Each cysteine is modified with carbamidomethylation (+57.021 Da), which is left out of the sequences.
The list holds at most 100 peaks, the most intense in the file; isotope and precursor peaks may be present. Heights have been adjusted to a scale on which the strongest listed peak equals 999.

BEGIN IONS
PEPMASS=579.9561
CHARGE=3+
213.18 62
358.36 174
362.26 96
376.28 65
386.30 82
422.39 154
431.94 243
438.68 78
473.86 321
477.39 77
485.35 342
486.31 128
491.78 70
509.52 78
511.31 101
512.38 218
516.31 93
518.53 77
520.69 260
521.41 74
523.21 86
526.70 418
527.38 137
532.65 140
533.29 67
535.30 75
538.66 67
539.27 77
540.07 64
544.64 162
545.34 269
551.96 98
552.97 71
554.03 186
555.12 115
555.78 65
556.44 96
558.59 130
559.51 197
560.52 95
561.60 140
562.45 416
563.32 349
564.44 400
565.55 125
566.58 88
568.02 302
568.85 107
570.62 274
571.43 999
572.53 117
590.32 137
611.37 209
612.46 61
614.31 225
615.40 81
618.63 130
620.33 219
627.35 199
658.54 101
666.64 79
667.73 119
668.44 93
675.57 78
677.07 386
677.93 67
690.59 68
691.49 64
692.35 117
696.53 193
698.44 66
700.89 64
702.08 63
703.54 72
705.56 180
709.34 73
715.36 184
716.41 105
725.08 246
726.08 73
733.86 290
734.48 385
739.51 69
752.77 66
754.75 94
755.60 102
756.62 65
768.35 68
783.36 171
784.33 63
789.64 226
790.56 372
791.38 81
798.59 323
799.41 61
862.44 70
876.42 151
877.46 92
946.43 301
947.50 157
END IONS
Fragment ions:
y_3 +YFR 485.35
y_4 +E 614.31
y_5 +T 715.36
y_6 +F 862.44
y_6++ 431.94
y_9++ +PPA 564.44
y_11++ +PK 677.07
y_12++ +G 705.56
y_13++ +G 733.86
y_14++ +E 798.59
b_5 386.30
b_7 +PK 611.37
b_10 +PPA 876.42
b_11++ +F 512.38
b_13++ +TE 627.35
y_3 13C 486.31
b_7 13C 612.46
y_4 13C 615.40
y_5 13C 716.41
b_10 13C 877.46
Putative IDs:
* AAEGGPKPPAFTEYFR, high
Molecular formula: C81H116N20O23
Intensity explained: 25%
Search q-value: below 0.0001
Observed mass: 1736.846 Da

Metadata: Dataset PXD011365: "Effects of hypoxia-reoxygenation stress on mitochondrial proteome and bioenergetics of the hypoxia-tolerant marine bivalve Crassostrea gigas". Sampled organism(s): Magallana gigas. The peptides come from proteins digested with trypsin. Fragment m/z values are accurate only to about 0.5.